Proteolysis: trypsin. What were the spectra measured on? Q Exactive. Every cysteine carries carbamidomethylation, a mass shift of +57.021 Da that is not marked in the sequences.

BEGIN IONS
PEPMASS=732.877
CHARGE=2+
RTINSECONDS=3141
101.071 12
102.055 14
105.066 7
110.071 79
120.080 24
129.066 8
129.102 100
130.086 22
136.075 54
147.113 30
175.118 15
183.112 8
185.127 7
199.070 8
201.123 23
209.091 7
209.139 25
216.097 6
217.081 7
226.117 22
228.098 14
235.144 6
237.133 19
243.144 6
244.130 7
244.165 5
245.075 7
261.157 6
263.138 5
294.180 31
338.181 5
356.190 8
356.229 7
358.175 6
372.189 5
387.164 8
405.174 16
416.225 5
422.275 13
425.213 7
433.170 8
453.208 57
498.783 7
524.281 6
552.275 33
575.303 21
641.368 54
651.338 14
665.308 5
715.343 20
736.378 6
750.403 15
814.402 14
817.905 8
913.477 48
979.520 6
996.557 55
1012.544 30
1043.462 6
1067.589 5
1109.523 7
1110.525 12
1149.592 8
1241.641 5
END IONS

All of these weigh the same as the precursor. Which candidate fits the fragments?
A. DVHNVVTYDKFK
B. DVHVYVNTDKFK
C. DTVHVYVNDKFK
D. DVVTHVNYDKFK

Choice C, DTVHVYVNDKFK. b and y ion matches: 4 for A, 4 for B, 16 for C and 8 for D.

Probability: 0.99
Assignments: y1-H2O = 129.102, H immonium = 110.071, b4 = 453.208, Y immonium = 136.075, y7 = 913.477, b5 = 552.275, y2 = 294.180, y1 = 147.113, y8 = 1012.544, internal-VH-CO = 209.139, F immonium = 120.080, internal-TV = 201.123, y1-NH3 = 130.086, y9++ = 575.303, b6 = 715.343, internal-VH = 237.133, y6 = 750.403, y5 = 651.338, b7 = 814.402, y3 = 422.275, y9 = 1149.592, internal-TV-H2O = 183.112, b2-H2O = 199.070, a4 = 425.213, b2 = 217.081, internal-DK = 244.130, internal-VY-CO = 235.144, a5 = 524.281, b9 = 1043.462, b6++ = 358.175, internal-TVH = 338.181, internal-VY = 263.138